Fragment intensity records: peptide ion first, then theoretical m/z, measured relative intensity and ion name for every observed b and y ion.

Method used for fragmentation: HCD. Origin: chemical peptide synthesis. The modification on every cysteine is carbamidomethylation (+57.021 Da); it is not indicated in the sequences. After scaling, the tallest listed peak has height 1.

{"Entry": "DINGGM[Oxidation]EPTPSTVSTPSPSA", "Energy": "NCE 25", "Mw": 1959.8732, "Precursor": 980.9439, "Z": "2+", "data": [[177.087, 0.04, "y2"], [229.118, 0.02, "b2"], [274.140, 1.00, "y3"], [343.161, 0.03, "b3"], [361.172, 0.09, "y4"], [458.225, 0.83, "y5"], [559.272, 0.13, "y6"], [604.240, 0.06, "b6"], [646.304, 0.13, "y7"], [733.282, 0.15, "b7"], [745.373, 0.05, "y8"], [931.383, 0.18, "b9"], [1030.505, 0.22, "y11"], [1115.467, 0.05, "b11"], [1228.606, 0.09, "y13"], [1315.583, 0.09, "b13"]]}

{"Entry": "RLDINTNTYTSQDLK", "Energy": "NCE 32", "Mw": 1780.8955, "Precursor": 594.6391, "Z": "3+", "data": [[147.113, 0.50, "y1"], [260.197, 0.30, "y2"], [375.224, 0.21, "y3"], [385.219, 0.46, "b3"], [464.746, 0.11, "b8^2+"], [498.303, 0.42, "b4"], [503.282, 0.13, "y4"], [546.278, 0.08, "b9^2+"], [585.786, 0.15, "y10^2+"], [590.314, 0.53, "y5"], [612.346, 0.63, "b5"], [691.362, 1.00, "y6"], [713.394, 0.24, "b6"], [761.860, 0.14, "b13^2+"], [818.402, 0.16, "b14^2+"], [827.437, 0.33, "b7"], [854.425, 0.45, "y7"], [928.485, 0.19, "b8"], [955.473, 0.30, "y8"], [1069.516, 0.07, "y9"], [1091.548, 0.14, "b9"]]}

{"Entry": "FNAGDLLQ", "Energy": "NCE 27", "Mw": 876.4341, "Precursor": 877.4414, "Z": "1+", "data": [[147.076, 0.27, "y1"], [260.160, 0.40, "y2"], [262.119, 0.38, "b2"], [333.156, 0.21, "b3"], [373.245, 0.12, "y3"], [390.177, 0.08, "b4"], [488.271, 0.07, "y4"], [505.204, 0.70, "b5"], [545.293, 0.10, "y5"], [616.330, 0.25, "y6"], [618.288, 1.00, "b6"], [730.373, 0.04, "y7"], [731.372, 0.64, "b7"]]}

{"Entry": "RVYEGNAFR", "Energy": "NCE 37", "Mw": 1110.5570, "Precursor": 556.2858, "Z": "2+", "data": [[175.119, 0.90, "y1"], [256.177, 0.07, "b2"], [303.156, 0.02, "b5^2+"], [322.187, 0.06, "y2"], [360.177, 0.04, "b6^2+"], [393.224, 0.07, "y3"], [395.696, 0.05, "b7^2+"], [419.240, 0.11, "b3"], [507.267, 0.02, "y4"], [548.283, 1.00, "b4"], [564.289, 0.52, "y5"], [605.304, 0.24, "b5"], [693.331, 0.25, "y6"], [719.347, 0.63, "b6"], [790.384, 0.56, "b7"], [856.395, 0.83, "y7"], [937.453, 0.22, "b8"], [955.463, 0.61, "y8"]]}

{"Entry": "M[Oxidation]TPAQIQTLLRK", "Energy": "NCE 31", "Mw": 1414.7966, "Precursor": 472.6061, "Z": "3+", "data": [[147.113, 0.06, "y1"], [249.090, 0.23, "b2"], [265.195, 0.02, "y4^2+"], [303.214, 0.07, "y2"], [315.719, 0.04, "y5^2+"], [379.748, 0.03, "y6^2+"], [416.298, 0.16, "y3"], [417.180, 0.03, "b4"], [436.290, 0.05, "y7^2+"], [500.319, 0.13, "y8^2+"], [529.382, 0.17, "y4"], [535.838, 0.23, "y9^2+"], [545.239, 0.08, "b5"], [584.364, 1.00, "y10^2+"], [630.430, 0.58, "y5"], [634.888, 0.06, "y11^2+"], [658.323, 0.02, "b6"], [758.488, 0.36, "y6"], [871.572, 0.17, "y7"], [999.631, 0.10, "y8"], [1070.668, 0.06, "y9"]]}

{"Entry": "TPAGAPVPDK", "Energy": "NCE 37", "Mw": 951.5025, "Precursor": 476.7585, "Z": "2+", "data": [[147.113, 0.26, "y1"], [199.108, 0.23, "b2"], [262.140, 0.12, "y2"], [270.145, 0.06, "b3"], [327.166, 0.05, "b4"], [359.193, 1.00, "y3"], [398.203, 0.07, "b5"], [426.235, 0.15, "y9^2+"], [555.314, 0.20, "y5"], [594.325, 0.02, "b7"], [626.351, 0.03, "y6"], [683.372, 0.18, "y7"], [754.409, 0.26, "y8"]]}